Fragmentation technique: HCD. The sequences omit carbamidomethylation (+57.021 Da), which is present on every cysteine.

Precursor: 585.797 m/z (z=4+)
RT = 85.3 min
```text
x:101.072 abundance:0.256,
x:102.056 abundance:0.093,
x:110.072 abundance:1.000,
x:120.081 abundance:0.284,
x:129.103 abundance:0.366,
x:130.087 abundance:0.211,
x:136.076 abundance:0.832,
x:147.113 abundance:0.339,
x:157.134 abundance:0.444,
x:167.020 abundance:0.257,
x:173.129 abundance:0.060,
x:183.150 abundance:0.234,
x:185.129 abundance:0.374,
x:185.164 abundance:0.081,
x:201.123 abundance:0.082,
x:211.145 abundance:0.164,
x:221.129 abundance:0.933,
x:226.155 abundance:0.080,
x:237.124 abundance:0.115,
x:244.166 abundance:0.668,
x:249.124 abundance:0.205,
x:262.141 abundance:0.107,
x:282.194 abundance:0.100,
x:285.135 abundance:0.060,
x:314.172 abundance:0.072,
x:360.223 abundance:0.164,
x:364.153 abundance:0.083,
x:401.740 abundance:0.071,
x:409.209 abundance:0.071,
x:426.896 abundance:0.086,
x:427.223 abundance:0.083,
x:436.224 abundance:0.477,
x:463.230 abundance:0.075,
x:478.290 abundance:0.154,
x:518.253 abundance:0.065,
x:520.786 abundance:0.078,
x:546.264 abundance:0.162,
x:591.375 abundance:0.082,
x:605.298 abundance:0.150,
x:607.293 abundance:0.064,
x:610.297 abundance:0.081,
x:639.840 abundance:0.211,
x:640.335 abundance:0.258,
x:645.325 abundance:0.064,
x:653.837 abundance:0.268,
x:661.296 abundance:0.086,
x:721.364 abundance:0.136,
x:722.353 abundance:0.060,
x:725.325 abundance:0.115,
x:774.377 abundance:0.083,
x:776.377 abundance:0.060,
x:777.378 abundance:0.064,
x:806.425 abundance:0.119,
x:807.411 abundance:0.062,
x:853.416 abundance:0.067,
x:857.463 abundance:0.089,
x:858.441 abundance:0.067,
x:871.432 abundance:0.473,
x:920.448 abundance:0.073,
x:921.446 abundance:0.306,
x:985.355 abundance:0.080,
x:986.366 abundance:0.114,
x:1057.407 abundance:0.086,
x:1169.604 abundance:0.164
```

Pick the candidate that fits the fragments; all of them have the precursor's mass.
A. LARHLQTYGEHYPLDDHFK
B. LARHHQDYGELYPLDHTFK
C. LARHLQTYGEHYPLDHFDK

LARHLQTYGEHYPLDHFDK, candidate C.

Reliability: 0.99
Ion assignments: 101.072: imm Q | 102.056: imm E | 110.072: imm H | 120.081: imm F | 129.103: y1-18 | 130.087: y1-17 | 136.076: imm Y | 147.113: y1 | 157.134: a2 | 183.150: PL-28 internal | 185.129: b2 | 211.145: PL internal | 262.141: y2 | 285.135: HF internal | 360.223: b6^2 | 401.740: b7-18^2 | 409.209: y3 | 436.224: y7^2 | 463.230: PLDH internal | 478.290: b4 | 520.786: b9^2 | 546.264: y4 | 591.375: b5 | 610.297: PLDHF internal | 645.325: b11-17^2 | 653.837: b11^2 | 661.296: y5 | 725.325: PLDHFD internal | 774.377: y6 | 853.416: y7-18 | 871.432: y7 | 1169.604: b10